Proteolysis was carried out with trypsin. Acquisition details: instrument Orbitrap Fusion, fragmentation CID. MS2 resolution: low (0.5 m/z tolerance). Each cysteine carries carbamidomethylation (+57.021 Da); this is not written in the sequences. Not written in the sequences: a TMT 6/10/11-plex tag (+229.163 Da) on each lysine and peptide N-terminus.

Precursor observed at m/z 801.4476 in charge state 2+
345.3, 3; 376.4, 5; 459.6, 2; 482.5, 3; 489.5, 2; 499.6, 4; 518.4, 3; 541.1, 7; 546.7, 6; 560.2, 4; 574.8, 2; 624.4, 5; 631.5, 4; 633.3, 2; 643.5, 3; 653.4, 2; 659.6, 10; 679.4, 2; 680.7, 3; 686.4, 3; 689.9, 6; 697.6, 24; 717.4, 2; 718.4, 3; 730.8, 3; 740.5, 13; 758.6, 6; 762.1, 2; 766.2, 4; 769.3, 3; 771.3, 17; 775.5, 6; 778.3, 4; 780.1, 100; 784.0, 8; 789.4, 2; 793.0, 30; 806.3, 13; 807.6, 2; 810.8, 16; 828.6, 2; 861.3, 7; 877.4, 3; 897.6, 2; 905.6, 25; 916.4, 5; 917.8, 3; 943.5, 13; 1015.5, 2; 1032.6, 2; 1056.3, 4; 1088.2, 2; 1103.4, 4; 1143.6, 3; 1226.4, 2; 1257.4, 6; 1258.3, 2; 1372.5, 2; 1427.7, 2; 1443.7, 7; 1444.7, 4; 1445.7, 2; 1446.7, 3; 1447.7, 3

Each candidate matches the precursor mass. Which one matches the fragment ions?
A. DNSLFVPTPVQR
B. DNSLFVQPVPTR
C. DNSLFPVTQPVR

A, DNSLFVPTPVQR. Count the b and y ions that match: 14 for A, 12 for B and 12 for C.

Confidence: confident
Fragment annotation:
697.6,y6+
943.5,y8+
1143.6,y10+
345.3,b1+
659.6,b4+
806.3,b5+
905.6,b6+
1427.7,b11+
482.5,y4-NH3+
679.4,y6-H2O+
789.4,b5-NH3+
518.4,a3+
631.5,a4+